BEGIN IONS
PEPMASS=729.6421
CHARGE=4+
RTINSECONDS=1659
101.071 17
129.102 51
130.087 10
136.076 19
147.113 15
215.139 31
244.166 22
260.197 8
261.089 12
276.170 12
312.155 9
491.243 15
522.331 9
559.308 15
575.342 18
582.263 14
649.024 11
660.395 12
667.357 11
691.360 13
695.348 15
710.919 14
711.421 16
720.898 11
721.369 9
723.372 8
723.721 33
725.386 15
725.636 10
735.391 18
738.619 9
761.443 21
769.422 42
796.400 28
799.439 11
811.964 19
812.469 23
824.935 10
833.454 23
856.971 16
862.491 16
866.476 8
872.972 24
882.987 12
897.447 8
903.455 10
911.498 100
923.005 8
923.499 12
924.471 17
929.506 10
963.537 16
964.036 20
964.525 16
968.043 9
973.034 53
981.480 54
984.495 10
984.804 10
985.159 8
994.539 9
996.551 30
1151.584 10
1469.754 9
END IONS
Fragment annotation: y1 (147.113); y2 (260.197); y4 (522.331); y11^2 (720.898); y12^2 (769.422); y13^2 (833.454); y14^2 (882.987); y15^2 (911.498); y16^2 (968.043); y17^2 (996.551); b5 (667.357); b6 (796.400); b8 (981.480); b8^2 (491.243); b10 (1151.584); y1-H2O (129.102); y1-NH3 (130.087); y13-NH3^2 (824.935); prec-NH3^4 (725.386); immonium Q (101.071); immonium Y (136.076); prec-NH3^4 iso1 (725.636)
First choice: LARYYEQGIGVQPNRELYKDYVLK, 99%
Chemical formula: C134H207N35O38 | Theoretical neutral mass: 2914.5341 Da | Bonds covered: 12 of 23 | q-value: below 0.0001 | Source protein: Sel1 domain protein repeat-containing protein (Amuc_2163, B2UPU2) | Location: 761-784

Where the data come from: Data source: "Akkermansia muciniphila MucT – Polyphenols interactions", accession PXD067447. Sample: Akkermansia muciniphila ATCC BAA-835. Sample details: strain: MucT (ATCC BAA-835); material: cells; medium: basal medium; treatment: vehicle control; time: 12 h. Proteins were subjected to digestion with trypsin. These are HCD spectra acquired on Orbitrap Exploris 480.